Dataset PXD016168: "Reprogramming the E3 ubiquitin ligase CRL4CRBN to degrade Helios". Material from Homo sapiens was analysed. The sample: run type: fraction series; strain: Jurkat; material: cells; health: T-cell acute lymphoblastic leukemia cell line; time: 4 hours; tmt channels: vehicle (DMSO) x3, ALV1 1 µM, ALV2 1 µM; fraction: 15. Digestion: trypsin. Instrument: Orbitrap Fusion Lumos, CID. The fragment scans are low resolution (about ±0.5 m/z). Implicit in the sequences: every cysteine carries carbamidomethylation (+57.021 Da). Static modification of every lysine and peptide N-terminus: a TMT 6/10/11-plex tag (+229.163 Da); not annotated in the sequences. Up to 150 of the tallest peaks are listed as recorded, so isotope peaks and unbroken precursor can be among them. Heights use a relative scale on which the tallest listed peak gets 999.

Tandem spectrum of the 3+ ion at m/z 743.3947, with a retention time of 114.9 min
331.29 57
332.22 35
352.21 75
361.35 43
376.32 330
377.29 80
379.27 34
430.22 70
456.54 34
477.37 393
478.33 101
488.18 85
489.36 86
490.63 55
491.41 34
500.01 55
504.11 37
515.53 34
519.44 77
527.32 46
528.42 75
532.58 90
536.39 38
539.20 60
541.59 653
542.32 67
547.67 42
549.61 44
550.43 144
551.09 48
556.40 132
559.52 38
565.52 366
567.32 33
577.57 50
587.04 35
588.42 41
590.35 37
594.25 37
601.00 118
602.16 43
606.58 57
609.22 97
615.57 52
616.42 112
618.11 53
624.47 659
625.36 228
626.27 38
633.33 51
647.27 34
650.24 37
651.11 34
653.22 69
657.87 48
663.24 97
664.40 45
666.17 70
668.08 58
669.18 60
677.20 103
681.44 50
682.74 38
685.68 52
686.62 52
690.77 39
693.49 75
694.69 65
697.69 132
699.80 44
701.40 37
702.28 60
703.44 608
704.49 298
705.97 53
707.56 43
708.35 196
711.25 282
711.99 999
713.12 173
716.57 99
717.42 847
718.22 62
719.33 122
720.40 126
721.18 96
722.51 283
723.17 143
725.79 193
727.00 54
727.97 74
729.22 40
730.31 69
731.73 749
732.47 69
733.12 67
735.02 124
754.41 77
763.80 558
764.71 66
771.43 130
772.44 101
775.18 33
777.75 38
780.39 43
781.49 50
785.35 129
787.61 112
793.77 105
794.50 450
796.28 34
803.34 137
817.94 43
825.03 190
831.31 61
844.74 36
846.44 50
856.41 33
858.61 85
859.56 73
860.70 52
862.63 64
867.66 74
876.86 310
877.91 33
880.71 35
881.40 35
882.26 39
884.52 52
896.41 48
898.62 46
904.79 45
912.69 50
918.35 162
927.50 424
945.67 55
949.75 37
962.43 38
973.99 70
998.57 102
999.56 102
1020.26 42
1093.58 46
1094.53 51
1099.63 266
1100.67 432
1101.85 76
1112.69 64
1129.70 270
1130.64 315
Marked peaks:
- 376.32: y1+
- 477.37: y2+
- 624.47: y3+
- 771.43: y4+
- 858.61: y5+
- 945.67: y6+
- 1129.70: y8+
- 565.52: y8++
- 763.80: y12++
- 331.29: b1+
- 556.40: b3+
- 703.44: b4+
- 998.57: b7+
- 1099.63: b8+
- 550.43: b8++
- 876.86: b14++
- 541.59: b8-H2O++
- 720.40: b12-H2O++
- 528.42: a3+
- 377.29: y1+ isotope
- 478.33: y2+ isotope
- 625.36: y3+ isotope
- 704.49: b4+ isotope
Potential peptides:
* TPQM(ox)PPTTPSSSFFTK (prob. 0.99)
Modifications: oxidation on M4
Formula: C95[13C]8H160N20[15N]2O30S
Calculated mass: 2227.1601 Da
Precursor mass error: +1.0 ppm
Share of listed intensity explained: 33%
Order not fixed by the main ion series: P2-Q3, P5-T7, P9-S10